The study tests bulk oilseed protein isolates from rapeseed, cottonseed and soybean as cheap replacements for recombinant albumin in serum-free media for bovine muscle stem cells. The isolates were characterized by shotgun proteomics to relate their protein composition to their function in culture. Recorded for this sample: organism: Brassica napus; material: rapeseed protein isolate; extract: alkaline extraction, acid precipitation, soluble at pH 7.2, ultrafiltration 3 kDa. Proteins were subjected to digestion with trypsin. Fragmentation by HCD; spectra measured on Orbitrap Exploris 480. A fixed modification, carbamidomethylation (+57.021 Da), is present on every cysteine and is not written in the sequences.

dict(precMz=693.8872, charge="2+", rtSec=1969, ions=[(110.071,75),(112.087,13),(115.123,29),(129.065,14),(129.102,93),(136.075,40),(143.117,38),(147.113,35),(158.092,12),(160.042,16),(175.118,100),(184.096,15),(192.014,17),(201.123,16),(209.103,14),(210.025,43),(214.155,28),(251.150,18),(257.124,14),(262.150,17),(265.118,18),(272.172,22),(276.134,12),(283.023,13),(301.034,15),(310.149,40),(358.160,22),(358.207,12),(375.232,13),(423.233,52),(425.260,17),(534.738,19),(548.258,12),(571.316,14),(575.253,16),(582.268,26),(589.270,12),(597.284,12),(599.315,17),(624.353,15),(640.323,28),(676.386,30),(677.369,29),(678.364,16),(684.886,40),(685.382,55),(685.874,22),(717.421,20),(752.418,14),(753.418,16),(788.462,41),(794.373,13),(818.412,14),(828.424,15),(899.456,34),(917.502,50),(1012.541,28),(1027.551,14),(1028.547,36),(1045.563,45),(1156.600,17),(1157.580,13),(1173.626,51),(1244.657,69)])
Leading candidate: K[Methyl]AQQEASAALLSR
ID confidence: 90%
Elemental formula: C58H103N19O20
Theoretical neutral mass: 1385.7627 Da
Share of listed intensity explained: 44%
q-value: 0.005
What each peak is: y1 at 175.118, y2 at 262.150, y3 at 375.232, y7 at 717.421, y8 at 788.462, y9 at 917.502, y10 at 1045.563, y11 at 1173.626, y12 at 1244.657, b2 at 214.155, b5 at 599.315, b8 at 828.424, b9 at 899.456, b10 at 1012.541, y1-NH3 at 158.092, y3-NH3 at 358.207, y10-H2O at 1027.551, y11-NH3 at 1156.600, a1 at 115.123, a5 at 571.316, parent-H2O 2+ at 684.886, parent-NH3 2+ at 685.382, int LS at 201.123, int QQ at 257.124, Imm-R-NH3 at 112.087